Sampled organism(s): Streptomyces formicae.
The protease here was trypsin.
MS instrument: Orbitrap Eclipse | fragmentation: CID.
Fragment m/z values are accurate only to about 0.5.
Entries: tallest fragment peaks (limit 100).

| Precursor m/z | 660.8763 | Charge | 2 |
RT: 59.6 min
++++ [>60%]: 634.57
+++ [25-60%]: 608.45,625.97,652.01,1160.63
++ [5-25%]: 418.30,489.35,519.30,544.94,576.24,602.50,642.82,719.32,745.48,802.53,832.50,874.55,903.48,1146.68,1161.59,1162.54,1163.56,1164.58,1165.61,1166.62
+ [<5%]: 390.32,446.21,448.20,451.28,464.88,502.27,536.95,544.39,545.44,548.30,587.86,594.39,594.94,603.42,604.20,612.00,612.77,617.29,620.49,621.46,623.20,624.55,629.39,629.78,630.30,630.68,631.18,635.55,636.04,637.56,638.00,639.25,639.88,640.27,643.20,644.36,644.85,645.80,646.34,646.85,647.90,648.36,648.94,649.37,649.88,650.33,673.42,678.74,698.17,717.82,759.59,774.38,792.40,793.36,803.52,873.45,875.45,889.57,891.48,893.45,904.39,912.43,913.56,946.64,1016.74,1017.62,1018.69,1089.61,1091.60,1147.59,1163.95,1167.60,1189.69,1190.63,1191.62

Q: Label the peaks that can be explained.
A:
ion	m/z
y5	519.30
y6	648.36
y7	719.32
y8	832.50
y9	903.48
b1	418.30
b2	489.35
b3	602.50
b4	673.42
b5	802.53
b8	1017.62
b9	1146.68
y6-H2O	630.30
a1	390.32
precursor-H2O++	652.01
b3 13C	603.42
b5 13C	803.52
y9 13C	904.39
b8 13C	1018.69
b9 13C	1147.59

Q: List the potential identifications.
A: (tmtpro)-LALAESGAER
Confidence in the match: 0.99

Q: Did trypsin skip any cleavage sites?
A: Zero missed sites.

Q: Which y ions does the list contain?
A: y5, y6, y7, y8 and y9.